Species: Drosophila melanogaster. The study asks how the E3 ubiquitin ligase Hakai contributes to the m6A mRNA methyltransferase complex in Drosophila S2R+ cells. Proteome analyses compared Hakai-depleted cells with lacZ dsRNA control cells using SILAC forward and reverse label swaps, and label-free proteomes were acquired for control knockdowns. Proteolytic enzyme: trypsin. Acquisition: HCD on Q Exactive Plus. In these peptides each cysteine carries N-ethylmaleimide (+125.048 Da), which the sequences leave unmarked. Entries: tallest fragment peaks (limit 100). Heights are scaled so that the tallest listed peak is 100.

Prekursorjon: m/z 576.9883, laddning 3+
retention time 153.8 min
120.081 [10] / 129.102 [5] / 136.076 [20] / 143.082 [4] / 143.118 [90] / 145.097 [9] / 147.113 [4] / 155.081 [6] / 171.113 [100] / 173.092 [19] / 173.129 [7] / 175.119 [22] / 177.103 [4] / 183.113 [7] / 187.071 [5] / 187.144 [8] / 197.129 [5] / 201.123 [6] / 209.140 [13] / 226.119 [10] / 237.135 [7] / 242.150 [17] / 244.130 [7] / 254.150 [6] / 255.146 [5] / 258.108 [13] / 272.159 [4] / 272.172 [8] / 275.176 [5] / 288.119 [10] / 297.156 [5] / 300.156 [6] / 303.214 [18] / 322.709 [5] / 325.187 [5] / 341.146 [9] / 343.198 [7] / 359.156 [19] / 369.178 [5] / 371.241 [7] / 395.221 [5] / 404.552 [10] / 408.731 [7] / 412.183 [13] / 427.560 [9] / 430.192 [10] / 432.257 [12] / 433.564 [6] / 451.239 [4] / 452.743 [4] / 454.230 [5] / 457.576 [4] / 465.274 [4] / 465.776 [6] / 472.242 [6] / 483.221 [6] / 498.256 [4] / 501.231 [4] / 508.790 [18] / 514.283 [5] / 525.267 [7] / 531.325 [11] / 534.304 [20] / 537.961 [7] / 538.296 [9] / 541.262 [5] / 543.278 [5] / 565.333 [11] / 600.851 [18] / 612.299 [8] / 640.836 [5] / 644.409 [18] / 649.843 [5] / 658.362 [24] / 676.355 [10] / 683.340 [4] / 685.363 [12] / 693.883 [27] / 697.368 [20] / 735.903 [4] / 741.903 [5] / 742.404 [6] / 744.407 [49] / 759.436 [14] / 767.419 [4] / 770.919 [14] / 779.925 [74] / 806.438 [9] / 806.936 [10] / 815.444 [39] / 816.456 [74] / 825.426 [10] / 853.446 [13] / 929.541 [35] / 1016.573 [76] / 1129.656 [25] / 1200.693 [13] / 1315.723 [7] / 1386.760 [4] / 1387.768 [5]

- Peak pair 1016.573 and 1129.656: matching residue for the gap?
  Observed 113.083, residue mass 113.084, matched to leucine or isoleucine (L/I).

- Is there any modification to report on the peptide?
  Nope.

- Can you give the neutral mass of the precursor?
  Mass (neutral) 1727.943 Da, computed as (m/z − 1.00728) × 3.

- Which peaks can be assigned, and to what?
    175.119 y1
  303.214 y2
  432.257 y3
  531.325 y4
  644.409 y5
  322.709 y5 2+
  759.436 y6
  816.456 y7
  408.731 y7 2+
  929.541 y8
  465.274 y8 2+
  1016.573 y9
  508.790 y9 2+
  1129.656 y10
  565.333 y10 2+
  1200.693 y11
  600.851 y11 2+
  1315.723 y12
  658.362 y12 2+
  1386.760 y13
  693.883 y13 2+
  744.407 y14 2+
  779.925 y15 2+
  815.444 y16 2+
  171.113 b2
  242.150 b3
  343.198 b4
  742.404 y6-NH3
  685.363 y13-NH3 2+
  770.919 y15-H2O 2+
  806.438 y16-H2O 2+
  806.936 y16-NH3 2+
  325.187 b4-H2O
  143.118 a2
  143.082 int. AA
  145.097 int. AT-CO
  155.081 int. AT-H2O
  173.092 int. AT
  173.129 int. LS-CO
  183.113 int. LS-H2O
  187.071 int. AD
  201.123 int. LS
  226.119 int. AAT-H2O
  244.130 int. AAT
  254.150 int. ALS-H2O
  258.108 int. ADA
  272.159 int. ALS
  288.119 int. TAD
  300.156 int. DAL
  359.156 int. ATAD
  1387.768 y13 iso1

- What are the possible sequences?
  VAATADALSLGDLVEKR [high]
Another precursor seems to contribute: HVQAIFAHLGHSALQYYVPR (4+, m/z 577.56): b2 237.135, y2 272.172, y3 371.241, y4 534.304, y5 697.368, b7 767.419, y6 825.426